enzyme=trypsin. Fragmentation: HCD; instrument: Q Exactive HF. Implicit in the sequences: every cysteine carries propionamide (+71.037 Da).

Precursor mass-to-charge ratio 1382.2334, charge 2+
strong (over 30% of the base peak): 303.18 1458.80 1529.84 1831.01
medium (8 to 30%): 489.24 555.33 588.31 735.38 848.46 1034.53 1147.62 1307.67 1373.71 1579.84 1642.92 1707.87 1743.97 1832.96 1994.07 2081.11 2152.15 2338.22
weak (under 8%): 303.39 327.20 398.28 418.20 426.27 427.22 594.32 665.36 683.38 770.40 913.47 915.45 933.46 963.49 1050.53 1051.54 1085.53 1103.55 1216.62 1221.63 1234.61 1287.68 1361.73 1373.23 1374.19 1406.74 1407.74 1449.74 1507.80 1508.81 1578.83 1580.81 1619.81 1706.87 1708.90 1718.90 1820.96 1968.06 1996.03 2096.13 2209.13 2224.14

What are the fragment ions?
y2 +QR at 303.18, y3 +D at 418.20, y4 +A at 489.24, y5 +V at 588.31, y6 +F at 735.38, y7 +L at 848.46, y8 +D at 963.49, y9 +A at 1034.53, y10 +I at 1147.62, y12 +TL at 1361.73, y13 +P at 1458.80, y14 +A at 1529.84, y15 +I at 1642.92, y16 +T at 1743.97, y17 +S at 1831.01, y18 +Y at 1994.07, y19 +S at 2081.11, y20 +A at 2152.15, y22 +GE at 2338.22, b4 at 327.20, b5 +V at 426.27, b8 +GEA at 683.38, b9 +S at 770.40, b10 +Y at 933.46, b13 +STI at 1234.61, b7-H2O at 594.32, b8-H2O at 665.36, b10-H2O at 915.45, b12-H2O at 1103.55, b13-H2O at 1216.62, b14-H2O at 1287.68, a5 at 398.28, precursor-H2O++ at 1373.23, precursor-NH3++ at 1373.71

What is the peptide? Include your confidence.
GLVGVGEASYSTIAPTLIADLFVADQR
Posterior probability: 0.99

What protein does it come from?
Protein spinster homolog 1 (SPNS1, Q9H2V7), residues 158 to 184.